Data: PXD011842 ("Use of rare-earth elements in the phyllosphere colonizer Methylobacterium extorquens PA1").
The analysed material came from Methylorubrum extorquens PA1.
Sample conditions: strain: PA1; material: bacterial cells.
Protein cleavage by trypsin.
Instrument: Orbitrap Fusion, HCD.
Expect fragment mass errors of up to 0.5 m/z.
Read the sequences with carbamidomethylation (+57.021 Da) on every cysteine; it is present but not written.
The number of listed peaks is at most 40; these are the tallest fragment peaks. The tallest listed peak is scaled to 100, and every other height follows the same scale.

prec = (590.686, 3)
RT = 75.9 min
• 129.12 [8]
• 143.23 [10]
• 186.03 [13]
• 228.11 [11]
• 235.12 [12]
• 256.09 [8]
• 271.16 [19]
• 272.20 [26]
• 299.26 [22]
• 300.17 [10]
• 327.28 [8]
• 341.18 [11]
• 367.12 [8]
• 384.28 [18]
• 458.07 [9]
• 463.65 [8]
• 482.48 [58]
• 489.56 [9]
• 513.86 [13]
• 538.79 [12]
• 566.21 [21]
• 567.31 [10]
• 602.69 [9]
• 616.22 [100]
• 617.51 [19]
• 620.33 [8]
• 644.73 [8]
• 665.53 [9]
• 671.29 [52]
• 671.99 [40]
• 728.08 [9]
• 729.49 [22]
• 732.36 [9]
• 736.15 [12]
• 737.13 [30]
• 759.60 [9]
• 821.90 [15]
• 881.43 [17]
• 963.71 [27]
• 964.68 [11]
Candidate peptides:
1) AGGLLQGPLPHLLIASGR (probable, 90%)
PTMs: none | Theoretical neutral mass: 1769.0312 Da | Intensity explained: 45% | Neutral mass: 1769.036 Da | Order not fixed by the main ion series: A1-G2, L5-P8, P10-H11, L12-R18
Ion assignments: y7 (729.49), y9 (963.71), y9²⁺ (482.48), y10²⁺ (538.79), y16²⁺ (821.90), b2 (129.12), b3 (186.03), b4 (299.26), a5 (384.28), a4 or b6²⁺ (271.16), y6 or y12²⁺ (616.22), y9+i (964.68)